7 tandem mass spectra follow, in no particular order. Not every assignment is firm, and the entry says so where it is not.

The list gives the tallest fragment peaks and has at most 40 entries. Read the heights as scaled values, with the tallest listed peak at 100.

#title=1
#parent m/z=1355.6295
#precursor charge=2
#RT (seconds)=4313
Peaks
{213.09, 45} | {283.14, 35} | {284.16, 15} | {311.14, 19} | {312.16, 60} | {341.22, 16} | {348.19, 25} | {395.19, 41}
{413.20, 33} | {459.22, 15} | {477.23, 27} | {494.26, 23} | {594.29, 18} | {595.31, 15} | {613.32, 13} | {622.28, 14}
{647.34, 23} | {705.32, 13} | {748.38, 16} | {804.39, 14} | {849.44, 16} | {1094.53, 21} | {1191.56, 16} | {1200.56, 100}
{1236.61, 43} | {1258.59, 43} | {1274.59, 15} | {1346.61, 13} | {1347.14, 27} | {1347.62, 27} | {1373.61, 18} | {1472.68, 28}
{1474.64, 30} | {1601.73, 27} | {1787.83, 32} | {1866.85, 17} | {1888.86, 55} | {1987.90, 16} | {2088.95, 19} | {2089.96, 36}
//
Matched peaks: none
Match: not identified

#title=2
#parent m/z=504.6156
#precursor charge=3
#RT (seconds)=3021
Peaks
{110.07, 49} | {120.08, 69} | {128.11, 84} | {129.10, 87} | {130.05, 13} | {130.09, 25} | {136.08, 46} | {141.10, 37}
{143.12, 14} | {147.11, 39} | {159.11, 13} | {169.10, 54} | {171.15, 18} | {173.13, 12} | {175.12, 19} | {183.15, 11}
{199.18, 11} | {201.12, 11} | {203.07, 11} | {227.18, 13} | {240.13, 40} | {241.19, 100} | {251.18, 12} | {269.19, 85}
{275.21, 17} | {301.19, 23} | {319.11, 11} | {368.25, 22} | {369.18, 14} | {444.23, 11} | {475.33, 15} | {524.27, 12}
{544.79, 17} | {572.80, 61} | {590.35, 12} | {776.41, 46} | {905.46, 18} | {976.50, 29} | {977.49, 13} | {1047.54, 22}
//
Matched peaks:
y1 147.11
y2 275.21
y4 475.33
y5 590.35
y7 776.41
y8 905.46
y9 976.50
y10 1047.54
y10^2 524.27
y11^2 572.80
b2 269.19
b3 368.25
y1-18 129.10
y1-17 130.09
y8-18^2 444.23
b2-18 251.18
a1 128.11
a2 241.19
int. PA-28 141.10
int. PA 169.10
int. SL-28 173.13
int. SL 201.12
int. DS 203.07
int. PAA 240.13
int. PAAE 369.18
Match: (ac)-LLVPAAEGEDSLKK
Match confidence: 0.80
Also possible: none

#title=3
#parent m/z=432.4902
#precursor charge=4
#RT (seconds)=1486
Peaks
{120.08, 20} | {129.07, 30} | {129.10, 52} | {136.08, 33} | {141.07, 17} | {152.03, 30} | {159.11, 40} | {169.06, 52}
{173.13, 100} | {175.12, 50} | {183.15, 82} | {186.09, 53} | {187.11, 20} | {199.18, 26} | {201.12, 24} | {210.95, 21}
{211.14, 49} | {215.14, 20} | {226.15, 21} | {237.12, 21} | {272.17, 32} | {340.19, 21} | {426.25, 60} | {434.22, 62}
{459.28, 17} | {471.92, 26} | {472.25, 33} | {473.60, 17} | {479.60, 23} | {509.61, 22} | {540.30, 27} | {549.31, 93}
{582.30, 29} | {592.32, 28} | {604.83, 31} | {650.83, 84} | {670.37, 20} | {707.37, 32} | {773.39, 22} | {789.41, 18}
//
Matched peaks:
y1 175.12
y2 272.17
y9^2 582.30
y10^2 650.83
y10^3 434.22
y11^2 707.37
y11^3 471.92
y12^3 509.61
b2 201.12
b6^2 340.19
a2 173.13
Match: TVIIHDRPDITH(cam)PR
Match confidence: 0.40
Also possible: TVIIHDRPD(cam)ITHPR - 0.10; TVIIHD(cam)RPDITHPR - 0.10

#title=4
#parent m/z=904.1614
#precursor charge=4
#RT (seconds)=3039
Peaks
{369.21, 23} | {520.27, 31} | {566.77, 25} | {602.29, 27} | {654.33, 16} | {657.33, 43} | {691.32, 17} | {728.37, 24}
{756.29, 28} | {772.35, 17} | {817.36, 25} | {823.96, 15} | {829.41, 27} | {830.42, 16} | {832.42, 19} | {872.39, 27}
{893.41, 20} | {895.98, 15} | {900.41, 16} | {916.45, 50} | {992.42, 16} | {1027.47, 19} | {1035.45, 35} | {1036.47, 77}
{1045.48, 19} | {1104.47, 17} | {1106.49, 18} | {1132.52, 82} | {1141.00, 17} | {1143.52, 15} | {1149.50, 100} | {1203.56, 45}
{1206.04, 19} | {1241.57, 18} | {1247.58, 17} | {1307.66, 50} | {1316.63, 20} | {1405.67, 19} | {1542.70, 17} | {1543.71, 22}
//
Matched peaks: none
Match: unassigned

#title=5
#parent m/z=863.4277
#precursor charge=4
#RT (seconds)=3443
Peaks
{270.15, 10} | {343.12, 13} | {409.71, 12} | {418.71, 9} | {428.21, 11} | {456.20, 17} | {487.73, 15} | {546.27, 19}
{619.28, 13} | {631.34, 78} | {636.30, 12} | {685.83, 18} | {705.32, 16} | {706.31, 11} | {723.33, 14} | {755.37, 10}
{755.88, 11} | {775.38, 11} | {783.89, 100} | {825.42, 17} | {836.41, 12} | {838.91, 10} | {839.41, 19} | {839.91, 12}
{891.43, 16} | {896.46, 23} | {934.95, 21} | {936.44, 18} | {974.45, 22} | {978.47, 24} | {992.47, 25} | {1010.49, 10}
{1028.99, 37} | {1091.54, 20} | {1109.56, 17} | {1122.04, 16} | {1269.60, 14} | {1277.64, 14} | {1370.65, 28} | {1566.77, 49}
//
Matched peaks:
y6 631.34
y7 825.42
y8 896.46
y11 1269.60
y12 1370.65
y12^2 685.83
y14 1566.77
y14^2 783.89
y16^2 891.43
y17^2 934.95
y18^2 978.47
y19^2 1028.99
y21^2 1122.04
b6 636.30
b7 723.33
b8 836.41
b10 1010.49
y14-17^2 775.38
y15-18^2 838.91
b4-17 343.12
b5-17 456.20
b6-17 619.28
b7-18 705.32
b10-18 992.47
b11-18 1091.54
b13-18 1277.64
int. PAT 270.15
y15-18^2 iso1 839.41
Match: QSSGLYSLSSVVSVTSSSQPVTC(cam)NVAH(cam)PATNTK
Match confidence: 0.90
Also possible: none
Theoretical neutral mass: 3449.6733 Da

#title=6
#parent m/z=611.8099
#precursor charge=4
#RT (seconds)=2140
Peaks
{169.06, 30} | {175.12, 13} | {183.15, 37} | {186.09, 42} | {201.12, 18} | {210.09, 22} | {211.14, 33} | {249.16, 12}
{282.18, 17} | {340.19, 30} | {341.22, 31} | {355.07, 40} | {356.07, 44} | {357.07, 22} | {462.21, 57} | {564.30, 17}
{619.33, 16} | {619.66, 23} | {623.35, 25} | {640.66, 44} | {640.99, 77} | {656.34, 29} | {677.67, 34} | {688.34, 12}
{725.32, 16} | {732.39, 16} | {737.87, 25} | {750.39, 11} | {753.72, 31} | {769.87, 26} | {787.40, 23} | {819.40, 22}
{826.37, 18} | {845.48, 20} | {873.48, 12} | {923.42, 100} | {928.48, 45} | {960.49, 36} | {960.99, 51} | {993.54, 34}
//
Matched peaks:
y1 175.12
y10^2 564.30
y12^2 688.34
y13^2 769.87
y14^2 819.40
y16^2 960.49
y16^3 640.66
y19^3 753.72
b2 186.09
y12-64^2 656.34
y13-64^2 737.87
y14-64^2 787.40
y16-64^2 928.48
b2-17 169.06
int. PLE 340.19
y16^3 iso1 640.99
y16^2 iso1 960.99
Match: GQPLEPK(cam)VYTM(ox)GPPREELSSR
Match confidence: 0.35
Also possible: none

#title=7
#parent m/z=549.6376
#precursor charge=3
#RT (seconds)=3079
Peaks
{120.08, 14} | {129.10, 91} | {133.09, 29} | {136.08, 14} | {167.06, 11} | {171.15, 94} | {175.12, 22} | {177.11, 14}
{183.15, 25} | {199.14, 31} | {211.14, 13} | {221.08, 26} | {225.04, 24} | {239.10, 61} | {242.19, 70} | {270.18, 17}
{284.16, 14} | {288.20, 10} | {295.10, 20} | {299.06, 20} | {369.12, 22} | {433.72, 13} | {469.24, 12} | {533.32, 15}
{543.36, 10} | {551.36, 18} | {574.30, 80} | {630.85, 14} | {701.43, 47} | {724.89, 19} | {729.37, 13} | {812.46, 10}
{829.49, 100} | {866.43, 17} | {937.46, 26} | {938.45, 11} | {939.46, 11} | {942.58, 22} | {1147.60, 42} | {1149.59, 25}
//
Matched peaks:
y1 175.12
y2 288.20
y7 937.46
y7^2 469.24
y9 1147.60
y9^2 574.30
y10^2 630.85
y12^2 724.89
b2 199.14
a2 171.15
Match: VVSTLPITHQD(-h2o)WLR
Match confidence: 0.25
Also possible: VVSTLPIT(-h2o)HQDWLR - 0.10

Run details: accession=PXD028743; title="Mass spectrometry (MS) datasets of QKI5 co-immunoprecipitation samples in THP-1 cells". The origin of the sample is Homo sapiens. Sample conditions: strain: THP-1; material: nuclear lysate; treatment: anti-QKI5 immunoprecipitation. Digestion of the proteins employed trypsin. Peptides were fragmented with HCD and the spectra were recorded on Q Exactive.